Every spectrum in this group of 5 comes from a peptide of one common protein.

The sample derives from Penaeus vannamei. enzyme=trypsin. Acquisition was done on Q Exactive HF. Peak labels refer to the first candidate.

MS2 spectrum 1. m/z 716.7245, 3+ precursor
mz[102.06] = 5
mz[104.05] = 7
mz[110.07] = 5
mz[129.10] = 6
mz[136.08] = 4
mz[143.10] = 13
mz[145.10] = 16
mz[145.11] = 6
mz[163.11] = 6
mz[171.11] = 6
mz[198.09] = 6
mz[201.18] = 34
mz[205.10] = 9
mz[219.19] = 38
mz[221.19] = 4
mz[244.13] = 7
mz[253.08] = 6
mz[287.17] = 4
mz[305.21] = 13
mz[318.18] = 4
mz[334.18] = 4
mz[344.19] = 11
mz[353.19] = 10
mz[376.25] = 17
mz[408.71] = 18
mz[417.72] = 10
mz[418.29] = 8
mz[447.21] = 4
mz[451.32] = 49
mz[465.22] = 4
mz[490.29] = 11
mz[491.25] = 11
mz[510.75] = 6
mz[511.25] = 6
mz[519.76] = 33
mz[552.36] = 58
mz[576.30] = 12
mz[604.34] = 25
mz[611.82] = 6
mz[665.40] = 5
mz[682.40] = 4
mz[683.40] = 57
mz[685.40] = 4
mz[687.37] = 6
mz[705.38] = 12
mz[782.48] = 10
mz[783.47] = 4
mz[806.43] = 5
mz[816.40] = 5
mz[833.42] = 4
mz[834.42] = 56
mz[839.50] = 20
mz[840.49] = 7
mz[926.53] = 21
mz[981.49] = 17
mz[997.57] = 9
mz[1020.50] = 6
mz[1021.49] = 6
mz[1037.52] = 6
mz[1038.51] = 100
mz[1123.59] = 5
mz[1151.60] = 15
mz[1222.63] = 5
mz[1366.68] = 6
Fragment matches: 1038.51 b7+ | 552.36 y2+ | 683.40 y3+ | 834.42 b5+ | 451.32 y1+ | 926.53 y6+ | 839.50 y5+ | 376.25 b1+ | 981.49 b6+ | 1151.60 b8+ | 305.21 whole tag | 705.38 b4+ | 490.29 b2+ | 782.48 y4+ | 997.57 y7+ | 205.10 int FG | 244.13 int SGV | 104.05 M immonium | 1366.68 b11+ | 1021.49 b7-NH3+ | 687.37 b4-H2O+ | 171.11 int GL | 1020.50 b7-H2O+ | 1222.63 b9+ | 102.06 E immonium | 806.43 a5+ | 665.40 y3-H2O+ | 816.40 b5-H2O+ | 318.18 int FGL
Assignment: (+304.21)-ANNTEFGLASGVMTK(+304.21)
Confidence: firm, 99%

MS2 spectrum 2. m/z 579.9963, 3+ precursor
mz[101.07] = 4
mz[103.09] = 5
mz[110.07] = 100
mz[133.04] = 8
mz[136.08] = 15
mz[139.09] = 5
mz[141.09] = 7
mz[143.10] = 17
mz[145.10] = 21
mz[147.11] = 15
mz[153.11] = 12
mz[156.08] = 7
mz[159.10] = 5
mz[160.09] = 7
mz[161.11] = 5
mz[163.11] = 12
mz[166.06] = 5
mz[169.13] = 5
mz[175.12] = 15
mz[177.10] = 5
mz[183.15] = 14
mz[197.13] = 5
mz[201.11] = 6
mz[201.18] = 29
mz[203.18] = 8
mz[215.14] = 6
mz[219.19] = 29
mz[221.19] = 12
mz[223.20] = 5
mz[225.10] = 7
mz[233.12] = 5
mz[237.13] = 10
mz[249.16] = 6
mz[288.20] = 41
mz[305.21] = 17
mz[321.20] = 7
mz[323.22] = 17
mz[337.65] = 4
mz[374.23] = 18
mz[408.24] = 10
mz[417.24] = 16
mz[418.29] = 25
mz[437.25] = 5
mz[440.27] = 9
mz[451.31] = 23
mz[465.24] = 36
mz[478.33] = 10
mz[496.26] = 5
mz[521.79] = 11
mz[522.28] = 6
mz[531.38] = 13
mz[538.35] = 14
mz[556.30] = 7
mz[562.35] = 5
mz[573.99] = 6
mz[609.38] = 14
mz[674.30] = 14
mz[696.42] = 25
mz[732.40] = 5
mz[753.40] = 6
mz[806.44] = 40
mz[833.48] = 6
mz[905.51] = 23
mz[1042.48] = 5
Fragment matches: 110.07 H immonium | 806.44 b4+ | 418.29 b1+ | 696.42 y4+ | 451.31 y1+ | 905.51 b5+ | 417.24 y5++ | 538.35 y2+ | 609.38 y3+ | 531.38 b2+ | 521.79 b6++ | 408.24 y5-H2O++ | 133.04 C(cam) immonium | 556.30 b7-H2O++ | 573.99 parent-H2O+++ | 833.48 y5+
Assignment: (+304.21)-LIC(+57.02)DVHSASK(+304.21)
Confidence: firm, 99%

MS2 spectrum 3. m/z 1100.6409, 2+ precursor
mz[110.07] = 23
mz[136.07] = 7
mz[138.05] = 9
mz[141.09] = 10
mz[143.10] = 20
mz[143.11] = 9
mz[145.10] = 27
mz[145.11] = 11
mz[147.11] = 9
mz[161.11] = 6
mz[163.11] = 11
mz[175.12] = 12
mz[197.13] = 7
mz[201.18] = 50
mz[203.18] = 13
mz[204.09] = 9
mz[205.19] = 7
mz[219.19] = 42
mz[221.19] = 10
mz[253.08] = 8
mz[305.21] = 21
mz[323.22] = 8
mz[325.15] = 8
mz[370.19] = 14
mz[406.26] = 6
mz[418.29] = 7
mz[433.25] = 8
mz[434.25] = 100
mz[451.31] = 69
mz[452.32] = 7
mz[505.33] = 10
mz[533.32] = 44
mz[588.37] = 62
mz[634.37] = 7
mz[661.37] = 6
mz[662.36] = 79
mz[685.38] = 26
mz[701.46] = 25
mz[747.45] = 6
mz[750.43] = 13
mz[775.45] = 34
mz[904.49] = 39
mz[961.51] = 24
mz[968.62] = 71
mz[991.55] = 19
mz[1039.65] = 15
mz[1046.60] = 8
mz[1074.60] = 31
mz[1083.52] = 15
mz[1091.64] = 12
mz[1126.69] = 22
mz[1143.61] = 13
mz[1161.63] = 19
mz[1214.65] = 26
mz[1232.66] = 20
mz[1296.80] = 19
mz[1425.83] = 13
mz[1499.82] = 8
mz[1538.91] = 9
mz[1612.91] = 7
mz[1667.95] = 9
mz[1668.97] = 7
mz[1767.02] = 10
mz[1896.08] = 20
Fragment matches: 434.25 b1+ | 662.36 b3+ | 968.62 y6+ | 451.31 y1+ | 588.37 y2+ | 533.32 b2+ | 904.49 b5+ | 775.45 b4+ | 1074.60 b7+ | 1214.65 b9-H2O+ | 701.46 y3+ | 961.51 b6+ | 110.07 H immonium | 1126.69 y8+ | 305.21 whole tag | 1232.66 b9+ | 1161.63 b8+ | 1296.80 y10+ | 1039.65 y7+ | 1425.83 y11+ | 1143.61 b8-H2O+ | 1091.64 parent-H2O++ | 1767.02 y14+ | 505.33 a2+ | 1538.91 y12+ | 1667.95 y13+ | 1046.60 a7+ | 1499.82 b12+ | 634.37 a3+ | 1612.91 b13+ | 406.26 a1+ | 747.45 a4+
Assignment: (+304.21)-EVEIEGLSAPGIIHK(+304.21)
Confidence: firm, 99%

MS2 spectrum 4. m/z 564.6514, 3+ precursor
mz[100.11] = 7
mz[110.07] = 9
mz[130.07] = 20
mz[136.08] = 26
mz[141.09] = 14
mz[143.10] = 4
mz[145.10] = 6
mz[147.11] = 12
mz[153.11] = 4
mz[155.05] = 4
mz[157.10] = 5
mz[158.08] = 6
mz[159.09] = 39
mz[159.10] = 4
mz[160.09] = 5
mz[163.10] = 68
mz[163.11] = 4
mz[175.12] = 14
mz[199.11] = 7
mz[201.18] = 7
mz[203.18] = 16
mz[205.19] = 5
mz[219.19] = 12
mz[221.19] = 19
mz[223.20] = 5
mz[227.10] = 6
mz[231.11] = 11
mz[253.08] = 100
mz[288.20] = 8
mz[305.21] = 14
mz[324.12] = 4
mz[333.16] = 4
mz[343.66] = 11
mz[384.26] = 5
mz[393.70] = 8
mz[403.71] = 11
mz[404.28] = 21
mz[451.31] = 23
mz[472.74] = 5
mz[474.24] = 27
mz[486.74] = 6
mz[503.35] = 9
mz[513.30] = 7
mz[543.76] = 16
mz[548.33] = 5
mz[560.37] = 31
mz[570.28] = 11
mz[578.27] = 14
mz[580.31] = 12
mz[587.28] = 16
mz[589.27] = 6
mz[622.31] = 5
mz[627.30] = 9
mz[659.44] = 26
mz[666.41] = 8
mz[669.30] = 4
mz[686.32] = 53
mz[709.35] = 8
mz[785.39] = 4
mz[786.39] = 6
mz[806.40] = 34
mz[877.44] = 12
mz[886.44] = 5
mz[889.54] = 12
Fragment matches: 686.32 y6+ | 560.37 b3+ | 474.24 y4+ | 659.44 b4+ | 404.28 b1+ | 175.12 y1+ | 889.54 b6-H2O+ | 343.66 y6++ | 503.35 b2+ | 589.27 y5+ | 886.44 y8+ | 669.30 y6-NH3+ | 785.39 y7+
Assignment: (+304.21)-VVGVFTVPDQGNR
Confidence: firm, 99%

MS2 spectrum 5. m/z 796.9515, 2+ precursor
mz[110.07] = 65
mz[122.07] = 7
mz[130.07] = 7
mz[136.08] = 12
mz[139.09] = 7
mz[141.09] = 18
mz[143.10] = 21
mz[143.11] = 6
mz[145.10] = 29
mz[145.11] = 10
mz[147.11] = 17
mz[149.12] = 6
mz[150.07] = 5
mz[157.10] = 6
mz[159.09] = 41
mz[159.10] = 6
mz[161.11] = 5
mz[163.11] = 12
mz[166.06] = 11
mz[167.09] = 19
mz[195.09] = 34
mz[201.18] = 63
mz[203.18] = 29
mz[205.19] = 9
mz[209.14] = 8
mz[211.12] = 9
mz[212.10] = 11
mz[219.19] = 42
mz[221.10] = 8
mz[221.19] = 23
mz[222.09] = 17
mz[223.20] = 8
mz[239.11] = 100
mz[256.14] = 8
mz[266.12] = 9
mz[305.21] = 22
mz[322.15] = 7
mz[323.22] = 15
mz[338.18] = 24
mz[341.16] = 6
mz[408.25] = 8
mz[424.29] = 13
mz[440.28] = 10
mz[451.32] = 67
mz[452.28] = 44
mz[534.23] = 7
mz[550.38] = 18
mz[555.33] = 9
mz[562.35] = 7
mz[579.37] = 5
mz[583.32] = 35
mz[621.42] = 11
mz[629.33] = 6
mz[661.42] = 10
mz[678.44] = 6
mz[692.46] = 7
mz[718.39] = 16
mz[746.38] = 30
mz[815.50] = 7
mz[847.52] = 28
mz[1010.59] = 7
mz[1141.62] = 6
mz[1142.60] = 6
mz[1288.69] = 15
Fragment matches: 451.32 y1+ | 452.28 b1+ | 583.32 b2+ | 746.38 b3+ | 847.52 y5+ | 718.39 a3+ | 424.29 a1+ | 136.08 Y immonium | 621.42 y3+ | 555.33 a2+ | 1010.59 y6+ | 1141.62 y7+
Assignment: (+304.21)-FMYPEGIK(+304.21)
Confidence: firm, 99%

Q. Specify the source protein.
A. 10-formyltetrahydrofolate dehydrogenase (C7M84_014802, A0A3R7PD39).

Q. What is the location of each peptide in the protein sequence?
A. VVGVFTVPDQGNR (46-58), FMYPEGIK (187-194), EVEIEGLSAPGIIHK (274-288), LICDVHSASK (460-469), ANNTEFGLASGVMTK (838-852).

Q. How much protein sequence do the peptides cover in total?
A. 7% (61 of 913 residues).